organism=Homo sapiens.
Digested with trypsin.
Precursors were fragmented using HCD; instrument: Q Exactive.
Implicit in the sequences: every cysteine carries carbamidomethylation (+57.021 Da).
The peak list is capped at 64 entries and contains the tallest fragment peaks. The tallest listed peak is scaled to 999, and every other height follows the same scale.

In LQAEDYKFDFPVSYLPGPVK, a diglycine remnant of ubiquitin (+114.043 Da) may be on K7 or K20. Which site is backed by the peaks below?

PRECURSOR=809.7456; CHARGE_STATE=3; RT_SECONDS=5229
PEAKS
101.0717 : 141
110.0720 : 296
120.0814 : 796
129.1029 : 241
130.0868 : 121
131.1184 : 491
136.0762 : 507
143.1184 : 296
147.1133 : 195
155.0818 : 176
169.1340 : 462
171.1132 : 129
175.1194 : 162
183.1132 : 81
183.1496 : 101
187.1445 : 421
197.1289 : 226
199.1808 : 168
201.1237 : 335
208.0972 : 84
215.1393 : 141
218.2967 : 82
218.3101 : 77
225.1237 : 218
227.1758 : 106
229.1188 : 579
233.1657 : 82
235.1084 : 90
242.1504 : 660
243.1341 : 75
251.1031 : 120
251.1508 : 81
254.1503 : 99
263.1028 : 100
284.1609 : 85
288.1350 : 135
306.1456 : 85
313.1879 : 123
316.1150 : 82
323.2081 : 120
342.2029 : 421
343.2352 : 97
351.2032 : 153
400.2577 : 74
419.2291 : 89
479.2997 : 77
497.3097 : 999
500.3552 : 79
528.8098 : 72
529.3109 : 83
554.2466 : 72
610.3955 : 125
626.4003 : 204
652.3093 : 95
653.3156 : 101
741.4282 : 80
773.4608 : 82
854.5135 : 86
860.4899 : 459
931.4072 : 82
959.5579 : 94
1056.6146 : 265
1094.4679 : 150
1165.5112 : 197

The signal assigned to y5 at 497.3097, y8 at 860.4899 and y10 at 1056.6146 is compatible with K7 and not with K20. The site of modification is K7; the peptide is LQAEDYK[+114.0429]FDFPVSYLPGPVK.

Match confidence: confident
Labelled peaks: 101.0717 -> immonium Q | 120.0814 -> immonium F | 129.1029 -> y1-H2O | 130.0868 -> y1-NH3 | 136.0762 -> immonium Y | 147.1133 -> y1 | 225.1237 -> b2-NH3 | 242.1504 -> b2 | 254.1503 -> internal GPV | 284.1609 -> internal PVS | 313.1879 -> b3 | 316.1150 -> internal AED | 343.2352 -> y3 | 351.2032 -> internal PGPV | 400.2577 -> y4 | 497.3097 -> y5 | 528.8098 -> y10^2 | 529.3109 -> y10^2 isotope | 610.3955 -> y6 | 652.3093 -> internal K[+114.0429]FDF | 773.4608 -> y7 | 860.4899 -> y8 | 959.5579 -> y9 | 1056.6146 -> y10
Likely also present: DLLIAYYDVDYEK [z=2] - 229.1188 -> b2 | 342.2029 -> b3 | 554.2466 -> y4 | 653.3156 -> y5 | 931.4072 -> y7 | 1094.4679 -> y8 | 1165.5112 -> y9